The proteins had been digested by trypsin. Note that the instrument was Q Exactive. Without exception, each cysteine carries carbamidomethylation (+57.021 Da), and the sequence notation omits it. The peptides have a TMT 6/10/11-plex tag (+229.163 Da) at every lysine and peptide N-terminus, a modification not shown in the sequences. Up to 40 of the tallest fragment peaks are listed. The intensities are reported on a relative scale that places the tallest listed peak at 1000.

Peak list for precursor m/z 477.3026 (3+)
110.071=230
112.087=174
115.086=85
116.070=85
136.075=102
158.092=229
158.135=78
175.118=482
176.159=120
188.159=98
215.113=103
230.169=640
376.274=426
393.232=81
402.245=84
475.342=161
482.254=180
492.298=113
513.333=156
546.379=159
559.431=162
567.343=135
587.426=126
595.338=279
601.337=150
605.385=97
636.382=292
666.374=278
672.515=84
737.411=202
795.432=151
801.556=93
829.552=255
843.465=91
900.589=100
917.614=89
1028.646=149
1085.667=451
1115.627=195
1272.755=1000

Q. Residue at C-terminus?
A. Arginine, symbol R.

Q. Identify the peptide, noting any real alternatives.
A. KLEAQGIGR
Match probability: 99%

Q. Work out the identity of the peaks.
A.
- 112.09: imm. R-NH3
- 158.09: y1-NH3+
- 175.12: y1+
- 215.11: y2-NH3+
- 230.17: tag ion
- 402.25: y4+
- 559.43: a1+
- 587.43: b1+
- 601.34: y6+
- 672.52: a2+
- 801.56: a3+
- 829.55: b3+
- 843.47: y8+
- 900.59: b4+
- 1028.65: b5+
- 1085.67: b6+

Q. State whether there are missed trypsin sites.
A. 1 (after K1).